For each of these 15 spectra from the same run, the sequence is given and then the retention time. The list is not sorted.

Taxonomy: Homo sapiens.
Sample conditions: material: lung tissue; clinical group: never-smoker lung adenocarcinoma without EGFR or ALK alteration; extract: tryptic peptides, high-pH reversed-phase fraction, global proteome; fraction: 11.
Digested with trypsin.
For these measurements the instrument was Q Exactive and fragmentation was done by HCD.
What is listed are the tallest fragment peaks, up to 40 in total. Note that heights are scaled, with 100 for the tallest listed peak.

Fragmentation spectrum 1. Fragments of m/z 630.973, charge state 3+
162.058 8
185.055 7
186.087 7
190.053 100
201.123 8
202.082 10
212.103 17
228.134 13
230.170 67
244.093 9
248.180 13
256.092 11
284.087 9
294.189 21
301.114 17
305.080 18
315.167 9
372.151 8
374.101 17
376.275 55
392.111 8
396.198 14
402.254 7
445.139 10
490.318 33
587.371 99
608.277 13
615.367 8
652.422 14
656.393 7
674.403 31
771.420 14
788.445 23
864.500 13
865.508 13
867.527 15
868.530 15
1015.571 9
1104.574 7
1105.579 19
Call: (+42.01)-M(+15.99)DSAGQDINLNSPNK(+229.16)
Match probability: 99%
Interpreted peaks: a1 (162.058), GQ internal (186.087), b1 (190.053), NS internal (202.082), PN internal (212.103), IN internal (228.134), cleaved tag (230.170), QD internal (244.093), y3++ (294.189), GQD internal (301.114), b2 (305.080), LNS internal (315.167), AGQD internal (372.151), b3-H2O (374.101), y1 (376.275), b3 (392.111), b4-H2O (445.139), y2 (490.318), y3 (587.371), y4-H2O (656.393), y4 (674.403), y5-NH3 (771.420), y5 (788.445), y7 (1015.571)
Eluted at 129.3 min

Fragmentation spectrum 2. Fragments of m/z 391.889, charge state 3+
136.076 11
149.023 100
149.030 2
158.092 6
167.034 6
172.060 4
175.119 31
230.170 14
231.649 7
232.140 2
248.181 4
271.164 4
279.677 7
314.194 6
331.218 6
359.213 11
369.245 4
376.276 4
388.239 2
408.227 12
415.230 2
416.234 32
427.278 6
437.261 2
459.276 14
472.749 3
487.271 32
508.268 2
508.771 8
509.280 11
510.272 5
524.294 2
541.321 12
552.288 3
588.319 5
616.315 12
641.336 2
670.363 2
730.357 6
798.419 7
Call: (+229.16)-EGAENLRR
Match probability: 99%
Interpreted peaks: y1-NH3 (158.092), y1 (175.119), cleaved tag (230.170), y4-NH3++ (271.164), y4++ (279.677), y2-NH3 (314.194), y2 (331.218), b1 (359.213), a2 (388.239), y7++ (408.227), b2 (416.234), y3-NH3 (427.278), a3 (459.276), b3 (487.271), y4-NH3 (541.321), a4 (588.319), b4 (616.315), y5-NH3 (670.363), b5 (730.357), y7-NH3 (798.419)
Eluted at 71.4 min

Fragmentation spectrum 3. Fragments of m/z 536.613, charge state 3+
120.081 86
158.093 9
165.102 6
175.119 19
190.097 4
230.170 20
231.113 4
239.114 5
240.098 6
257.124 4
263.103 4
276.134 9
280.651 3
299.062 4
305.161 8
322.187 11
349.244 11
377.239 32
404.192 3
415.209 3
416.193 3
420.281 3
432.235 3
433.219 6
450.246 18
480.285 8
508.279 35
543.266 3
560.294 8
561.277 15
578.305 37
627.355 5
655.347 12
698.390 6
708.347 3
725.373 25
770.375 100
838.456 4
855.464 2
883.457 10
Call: (+229.16)-FMFDLFQQFR
Match probability: 99%
Interpreted peaks: Imm-F (120.081), y1-NH3 (158.093), y1 (175.119), cleaved tag (230.170), QQ internal (257.124), FD internal (263.103), FQ internal (276.134), y2-NH3 (305.161), y2 (322.187), a1 (349.244), b1 (377.239), FQQ internal (404.192), y3-H2O (432.235), y3-NH3 (433.219), y3 (450.246), a2 (480.285), b2 (508.279), y4-H2O (560.294), y4-NH3 (561.277), y4 (578.305), a3 (627.355), b3 (655.347), y5-NH3 (708.347), y5 (725.373), b4 (770.375), y6 (838.456), a5 (855.464), b5 (883.457)
Eluted at 180.6 min

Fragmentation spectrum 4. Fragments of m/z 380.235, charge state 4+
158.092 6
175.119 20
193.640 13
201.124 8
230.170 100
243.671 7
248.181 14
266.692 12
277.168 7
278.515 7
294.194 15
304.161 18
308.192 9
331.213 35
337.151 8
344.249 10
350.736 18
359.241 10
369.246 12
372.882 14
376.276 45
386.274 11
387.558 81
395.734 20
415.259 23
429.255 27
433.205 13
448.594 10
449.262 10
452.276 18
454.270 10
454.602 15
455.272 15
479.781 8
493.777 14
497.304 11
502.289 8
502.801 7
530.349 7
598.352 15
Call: (+229.16)-RQTIEERK(+229.16)
Match probability: 99%
Interpreted peaks: b1++ (193.640), cleaved tag (230.170), y2++ (266.692), b3++ (308.192), y3++ (331.213), y1 (376.276), b1 (386.274), y4++ (395.734), b5++ (429.255), y5++ (452.276), b6++ (493.777), b2-NH3 (497.304), y6++ (502.801), b3-NH3 (598.352)
Eluted at 72.5 min

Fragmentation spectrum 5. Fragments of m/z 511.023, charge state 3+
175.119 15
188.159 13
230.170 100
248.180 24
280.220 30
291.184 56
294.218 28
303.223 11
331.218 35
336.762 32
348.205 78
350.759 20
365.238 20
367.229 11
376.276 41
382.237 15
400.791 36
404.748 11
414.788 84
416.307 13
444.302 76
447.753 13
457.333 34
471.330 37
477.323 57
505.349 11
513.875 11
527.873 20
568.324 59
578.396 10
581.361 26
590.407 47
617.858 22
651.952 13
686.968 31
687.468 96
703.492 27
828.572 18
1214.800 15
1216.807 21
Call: (+229.16)-K(+229.16)LQLLTK(+229.16)
Match probability: 99%
Interpreted peaks: cleaved tag (230.170), b1++ (294.218), b2++ (350.759), y1 (376.276), b3++ (414.788), b4++ (471.330), y2 (477.323), precursor-NH3+++ (505.349), b5++ (527.873), b6++ (578.396), y3 (590.407), y4 (703.492), b3 (828.572)
Eluted at 133.4 min

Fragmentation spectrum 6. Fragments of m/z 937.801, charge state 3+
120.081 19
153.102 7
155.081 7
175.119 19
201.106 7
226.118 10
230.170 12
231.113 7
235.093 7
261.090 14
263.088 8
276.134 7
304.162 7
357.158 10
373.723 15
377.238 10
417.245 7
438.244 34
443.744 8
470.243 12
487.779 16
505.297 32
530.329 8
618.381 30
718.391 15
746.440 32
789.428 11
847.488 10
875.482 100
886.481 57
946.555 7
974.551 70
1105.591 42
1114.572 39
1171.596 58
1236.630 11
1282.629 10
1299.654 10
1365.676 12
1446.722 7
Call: (+229.16)-FQLQEVMMEFQGPMPAGMLIER
Match probability: 99%
Interpreted peaks: Imm-F (120.081), GP internal (155.081), y1 (175.119), PAG internal (226.118), cleaved tag (230.170), MM-CO internal (235.093), ME internal (261.090), MM internal (263.088), FQ internal (276.134), y2 (304.162), MPAG internal (357.158), b1 (377.238), y3 (417.245), y8++ (443.744), PAGML internal (470.243), b2 (505.297), y4 (530.329), b3 (618.381), y6 (718.391), b4 (746.440), y7 (789.428), a5 (847.488), b5 (875.482), y8 (886.481), a6 (946.555), b6 (974.551), b7 (1105.591), y10 (1114.572), y11 (1171.596), b8 (1236.630), y12-NH3 (1282.629), y12 (1299.654), b9 (1365.676), y13 (1446.722)
Eluted at 180.4 min

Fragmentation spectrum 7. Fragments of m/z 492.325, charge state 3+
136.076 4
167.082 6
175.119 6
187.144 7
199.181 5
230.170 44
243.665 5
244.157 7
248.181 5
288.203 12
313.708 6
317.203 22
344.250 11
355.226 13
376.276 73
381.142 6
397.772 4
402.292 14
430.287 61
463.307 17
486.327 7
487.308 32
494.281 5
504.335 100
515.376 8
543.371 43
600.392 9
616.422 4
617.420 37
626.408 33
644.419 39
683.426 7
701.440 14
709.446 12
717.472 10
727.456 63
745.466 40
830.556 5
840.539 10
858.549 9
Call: (+229.16)-SILTTLIQK(+229.16)
Match probability: 99%
Interpreted peaks: cleaved tag (230.170), y2-NH3++ (244.157), b1 (317.203), y1 (376.276), a2 (402.292), b2 (430.287), precursor-H2O+++ (486.327), y2-NH3 (487.308), y2 (504.335), a3 (515.376), b3 (543.371), y3-NH3 (600.392), a4 (616.422), y3 (617.420), b4-H2O (626.408), b4 (644.419), a5 (717.472), b5-H2O (727.456), b5 (745.466), a6 (830.556), b6-H2O (840.539), b6 (858.549)
Eluted at 164.6 min

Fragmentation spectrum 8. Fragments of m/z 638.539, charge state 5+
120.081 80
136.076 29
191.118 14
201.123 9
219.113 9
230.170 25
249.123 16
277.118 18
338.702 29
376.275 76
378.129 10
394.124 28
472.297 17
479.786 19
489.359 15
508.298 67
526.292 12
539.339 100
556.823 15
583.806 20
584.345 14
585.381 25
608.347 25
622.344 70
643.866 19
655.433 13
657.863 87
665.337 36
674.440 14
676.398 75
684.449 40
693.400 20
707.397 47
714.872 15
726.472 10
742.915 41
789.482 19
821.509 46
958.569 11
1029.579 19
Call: (+229.16)-LELVHHGPMAVAFEVYDDFLHYK(+229.16)
Match probability: 99%
Interpreted peaks: Imm-F (120.081), Imm-Y (136.076), AF-CO internal (191.118), AF internal (219.113), cleaved tag (230.170), FE-CO internal (249.123), FE internal (277.118), y3++ (338.702), y1 (376.275), DDF internal (378.129), YDD internal (394.124), b2 (472.297), b6++ (479.786), b7++ (508.298), y6++ (526.292), y2 (539.339), b8++ (556.823), y7++ (583.806), b3 (585.381), b9++ (622.344), b10++ (657.863), y8++ (665.337), y3 (676.398), b4 (684.449), b11++ (707.397), y9++ (714.872), b12++ (742.915), y4 (789.482), b5 (821.509), b6 (958.569)
Eluted at 175.0 min

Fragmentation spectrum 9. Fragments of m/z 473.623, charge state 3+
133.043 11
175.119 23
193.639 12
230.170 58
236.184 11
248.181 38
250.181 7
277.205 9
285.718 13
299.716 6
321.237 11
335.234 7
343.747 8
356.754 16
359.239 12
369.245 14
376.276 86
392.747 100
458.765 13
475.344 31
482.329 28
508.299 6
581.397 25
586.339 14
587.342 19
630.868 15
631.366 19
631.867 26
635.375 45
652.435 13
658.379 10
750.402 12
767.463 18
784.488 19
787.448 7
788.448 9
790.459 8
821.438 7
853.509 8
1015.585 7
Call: (+229.16)-RLVADC(+57.02)VK(+229.16)
Match probability: 99%
Interpreted peaks: Imm-C(cam) (133.043), b1++ (193.639), cleaved tag (230.170), b2++ (250.181), b3++ (299.716), b4++ (335.234), y1 (376.276), b5++ (392.747), y2 (475.344), b2-NH3 (482.329), y7-H2O++ (508.299), b3-NH3 (581.397), y3 (635.375), b4-NH3 (652.435), y4 (750.402), b5-NH3 (767.463), b5 (784.488), y5 (821.438), y7-H2O (1015.585)
Eluted at 102.1 min

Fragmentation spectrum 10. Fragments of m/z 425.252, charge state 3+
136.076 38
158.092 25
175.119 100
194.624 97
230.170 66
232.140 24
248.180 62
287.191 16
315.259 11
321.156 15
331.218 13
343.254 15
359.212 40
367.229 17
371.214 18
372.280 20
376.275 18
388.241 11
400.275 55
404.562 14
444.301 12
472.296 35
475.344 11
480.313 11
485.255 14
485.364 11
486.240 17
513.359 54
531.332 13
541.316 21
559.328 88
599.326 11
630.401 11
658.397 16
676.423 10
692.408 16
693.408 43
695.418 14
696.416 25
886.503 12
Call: (+229.16)-ELSVIDGRR
Match probability: 99%
Interpreted peaks: y1-NH3 (158.092), y1 (175.119), y3++ (194.624), cleaved tag (230.170), y2 (331.218), b1 (359.212), y3-NH3 (371.214), y3 (388.241), a2 (444.301), b2 (472.296), y4-H2O (485.255), y4-NH3 (486.240), a3 (531.332), b3-H2O (541.316), b3 (559.328), y5-NH3 (599.326), a4 (630.401), b4 (658.397), b6 (886.503)
Eluted at 106.0 min

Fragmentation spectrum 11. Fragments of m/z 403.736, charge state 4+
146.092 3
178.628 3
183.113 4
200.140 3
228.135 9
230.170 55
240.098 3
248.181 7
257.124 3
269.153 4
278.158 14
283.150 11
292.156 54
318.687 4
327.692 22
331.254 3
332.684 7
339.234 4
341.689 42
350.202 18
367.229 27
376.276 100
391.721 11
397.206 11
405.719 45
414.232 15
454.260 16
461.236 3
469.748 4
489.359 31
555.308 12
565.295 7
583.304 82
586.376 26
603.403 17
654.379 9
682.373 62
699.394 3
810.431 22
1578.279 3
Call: (+229.16)-HSEVQQANLK(+229.16)
Match probability: 99%
Interpreted peaks: VQ-CO internal (200.140), VQ internal (228.135), cleaved tag (230.170), QQ internal (257.124), b3-H2O++ (283.150), b3++ (292.156), b4-H2O++ (332.684), a1 (339.234), b4++ (341.689), b1 (367.229), y1 (376.276), b5-NH3++ (397.206), b5++ (405.719), b2 (454.260), b6-NH3++ (461.236), b6++ (469.748), y2 (489.359), a3 (555.308), b3-H2O (565.295), b3 (583.304), y3-NH3 (586.376), y3 (603.403), a4 (654.379), b4 (682.373), b5 (810.431)
Eluted at 87.7 min

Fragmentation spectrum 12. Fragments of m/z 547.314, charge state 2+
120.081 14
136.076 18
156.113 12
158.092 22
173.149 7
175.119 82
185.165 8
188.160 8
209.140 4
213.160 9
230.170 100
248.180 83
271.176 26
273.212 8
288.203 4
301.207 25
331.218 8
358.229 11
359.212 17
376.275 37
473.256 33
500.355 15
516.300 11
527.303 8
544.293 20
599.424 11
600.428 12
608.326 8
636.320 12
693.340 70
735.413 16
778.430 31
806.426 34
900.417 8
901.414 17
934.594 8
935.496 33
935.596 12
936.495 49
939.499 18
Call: (+229.16)-ENYGLLR
Match probability: 99%
Interpreted peaks: Imm-Y (136.076), y1-NH3 (158.092), y1 (175.119), cleaved tag (230.170), y2-NH3 (271.176), y2 (288.203), a1 (331.218), b1 (359.212), b2 (473.256), a3 (608.326), b3 (636.320), b4 (693.340), y6 (735.413), a5 (778.430), b5 (806.426)
Eluted at 120.7 min

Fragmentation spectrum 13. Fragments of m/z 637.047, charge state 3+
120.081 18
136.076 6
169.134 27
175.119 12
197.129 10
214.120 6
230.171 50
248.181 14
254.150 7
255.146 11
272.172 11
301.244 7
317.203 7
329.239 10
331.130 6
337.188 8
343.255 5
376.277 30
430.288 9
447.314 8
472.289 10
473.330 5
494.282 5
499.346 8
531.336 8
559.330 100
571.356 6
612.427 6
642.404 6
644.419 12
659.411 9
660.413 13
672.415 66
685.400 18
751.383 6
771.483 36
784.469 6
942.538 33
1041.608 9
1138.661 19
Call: (+229.16)-SLEIVPVGTVNVSLPR
Match probability: 99%
Interpreted peaks: VP-CO internal (169.134), y1 (175.119), VP internal (197.129), VN internal (214.120), cleaved tag (230.171), PVG internal (254.150), y2-NH3 (255.146), y2 (272.172), b1 (317.203), b2 (430.288), y4 (472.289), a3 (531.336), b3 (559.330), y5 (571.356), a4 (644.419), b4 (672.415), y6 (685.400), b5 (771.483), y7 (784.469), y9 (942.538), y10 (1041.608), y11 (1138.661)
Eluted at 165.3 min

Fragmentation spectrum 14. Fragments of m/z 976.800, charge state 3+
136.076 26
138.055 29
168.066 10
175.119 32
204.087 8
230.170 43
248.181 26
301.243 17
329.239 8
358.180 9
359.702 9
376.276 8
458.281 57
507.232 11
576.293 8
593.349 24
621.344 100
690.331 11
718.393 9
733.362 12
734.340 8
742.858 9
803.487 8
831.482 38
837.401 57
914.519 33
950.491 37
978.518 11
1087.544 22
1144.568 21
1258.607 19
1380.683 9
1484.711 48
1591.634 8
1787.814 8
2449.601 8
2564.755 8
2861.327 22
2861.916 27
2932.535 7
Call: (+229.16)-VEYPIM(+15.99)YSTDPENGHIFNC(+57.02)IQR
Match probability: 99%
Interpreted peaks: Imm-Y (136.076), y1 (175.119), cleaved tag (230.170), a1 (301.243), b1 (329.239), PIM(+15.99) internal (358.180), b2 (458.281), y4 (576.293), a3 (593.349), b3 (621.344), y5 (690.331), b4 (718.393), y12-NH3++ (734.340), y12++ (742.858), a5 (803.487), b5 (831.482), y6 (837.401), b6-CH4SO (914.519), y7 (950.491), b6 (978.518), y8 (1087.544), y9 (1144.568), y10 (1258.607), b10-CH4SO (1380.683), y12 (1484.711), y15 (1787.814)
Eluted at 150.8 min

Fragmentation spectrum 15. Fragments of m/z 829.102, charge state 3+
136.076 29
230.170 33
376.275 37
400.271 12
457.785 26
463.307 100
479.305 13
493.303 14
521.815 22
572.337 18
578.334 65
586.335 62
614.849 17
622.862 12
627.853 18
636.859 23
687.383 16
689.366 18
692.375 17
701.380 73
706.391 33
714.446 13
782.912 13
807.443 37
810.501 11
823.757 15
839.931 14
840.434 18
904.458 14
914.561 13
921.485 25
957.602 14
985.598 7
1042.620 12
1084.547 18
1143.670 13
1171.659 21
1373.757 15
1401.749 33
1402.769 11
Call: (+229.16)-RLSQISAGETEYNTQDSK(+229.16)
Match probability: 99%
Interpreted peaks: Imm-Y (136.076), cleaved tag (230.170), y1 (376.275), b6++ (457.785), y2 (463.307), b7++ (493.303), b8++ (521.815), y3 (578.334), b9++ (586.335), b10-H2O++ (627.853), b10++ (636.859), y4-NH3 (689.366), b11-H2O++ (692.375), b11++ (701.380), y4 (706.391), b4 (714.446), b12++ (782.912), y5 (807.443), b5-NH3 (810.501), b13++ (839.931), b13++ isotope (840.434), y6-NH3 (904.458), b6 (914.561), y6 (921.485), a7 (957.602), b7 (985.598), b8 (1042.620), y7 (1084.547), a9 (1143.670), b9 (1171.659), a11 (1373.757), b11 (1401.749)
Eluted at 111.7 min